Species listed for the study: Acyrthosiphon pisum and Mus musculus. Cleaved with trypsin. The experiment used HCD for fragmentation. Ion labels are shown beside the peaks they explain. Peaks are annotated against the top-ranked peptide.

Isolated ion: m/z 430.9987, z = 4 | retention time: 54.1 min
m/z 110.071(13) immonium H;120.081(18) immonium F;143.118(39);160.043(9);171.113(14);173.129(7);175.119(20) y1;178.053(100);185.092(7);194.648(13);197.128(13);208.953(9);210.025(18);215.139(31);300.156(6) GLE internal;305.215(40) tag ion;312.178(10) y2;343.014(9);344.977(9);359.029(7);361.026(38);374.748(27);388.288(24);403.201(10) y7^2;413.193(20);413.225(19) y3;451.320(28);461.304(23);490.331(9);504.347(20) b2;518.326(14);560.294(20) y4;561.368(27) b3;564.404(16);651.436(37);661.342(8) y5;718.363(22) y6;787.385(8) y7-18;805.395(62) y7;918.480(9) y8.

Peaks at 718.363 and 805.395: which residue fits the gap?
For a gap of 87.032, the match is serine (S), with residue mass 87.032.

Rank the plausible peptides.
AK(tmtpro)GLEISGTFTHR (prob. 0.99)

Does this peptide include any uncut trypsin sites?
1: after K2.